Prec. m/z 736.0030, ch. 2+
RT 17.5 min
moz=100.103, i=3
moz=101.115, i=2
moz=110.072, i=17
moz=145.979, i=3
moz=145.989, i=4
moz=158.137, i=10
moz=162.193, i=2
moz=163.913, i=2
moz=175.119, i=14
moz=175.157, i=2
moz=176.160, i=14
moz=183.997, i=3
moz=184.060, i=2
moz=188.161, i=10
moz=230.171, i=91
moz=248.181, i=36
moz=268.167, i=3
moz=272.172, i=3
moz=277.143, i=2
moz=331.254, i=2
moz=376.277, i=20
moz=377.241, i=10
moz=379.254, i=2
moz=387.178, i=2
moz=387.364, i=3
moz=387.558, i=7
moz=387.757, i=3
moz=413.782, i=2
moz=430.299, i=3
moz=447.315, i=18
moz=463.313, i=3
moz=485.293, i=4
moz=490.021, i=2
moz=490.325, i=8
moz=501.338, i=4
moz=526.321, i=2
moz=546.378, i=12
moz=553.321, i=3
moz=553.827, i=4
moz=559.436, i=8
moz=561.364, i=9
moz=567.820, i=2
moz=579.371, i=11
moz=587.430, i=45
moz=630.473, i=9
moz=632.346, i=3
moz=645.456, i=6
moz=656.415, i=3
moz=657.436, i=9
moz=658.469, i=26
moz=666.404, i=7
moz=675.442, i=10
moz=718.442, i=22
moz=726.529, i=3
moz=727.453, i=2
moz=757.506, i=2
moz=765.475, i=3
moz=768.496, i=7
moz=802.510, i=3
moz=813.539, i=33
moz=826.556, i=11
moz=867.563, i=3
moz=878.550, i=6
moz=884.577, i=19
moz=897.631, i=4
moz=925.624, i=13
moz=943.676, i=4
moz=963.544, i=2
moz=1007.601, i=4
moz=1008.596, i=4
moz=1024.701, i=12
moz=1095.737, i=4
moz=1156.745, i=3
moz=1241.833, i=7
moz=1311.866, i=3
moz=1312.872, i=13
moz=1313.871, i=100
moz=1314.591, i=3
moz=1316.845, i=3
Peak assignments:
y1: 376.277
y2: 447.315
y3: 546.378
y4: 645.456
y6: 813.539
y7: 884.577
b1: 587.430
b2: 658.469
b4: 826.556
b4 2+: 413.782
b5: 925.624
b5 2+: 463.313
b6: 1024.701
b7: 1095.737
y7-NH3: 867.563
a1: 559.436
a2: 630.473
a5: 897.631
PAV internal: 268.167
intact tag: 230.171
Best match: [TMT6plex]-K[TMT6plex]APAVVAK[TMT6plex] (high)
Formula: C60[13C]12H126N13[15N]3O15; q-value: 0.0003; Protein's organism: Homo sapiens; Measured neutral mass: 1469.991 Da; Order taken from the database: P3-A4

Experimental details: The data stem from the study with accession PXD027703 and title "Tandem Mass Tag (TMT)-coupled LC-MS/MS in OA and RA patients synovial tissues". Sample source (organism): Homo sapiens. Quantitative proteomics comparing synovial tissue from rheumatoid arthritis and osteoarthritis patients undergoing joint replacement. Patient samples were pooled into three groups per disease, TMT-labelled, combined into one multiplex and fractionated by high pH reversed phase; each run is one fraction of the mixed sample. Experimental condition: run type: fraction series; material: synovial tissue; mixed groups: rheumatoid arthritis pools and osteoarthritis pools; extract: high pH reversed-phase peptide fraction. Protease: trypsin. The instrument was Q Exactive, and the fragmentation method was HCD.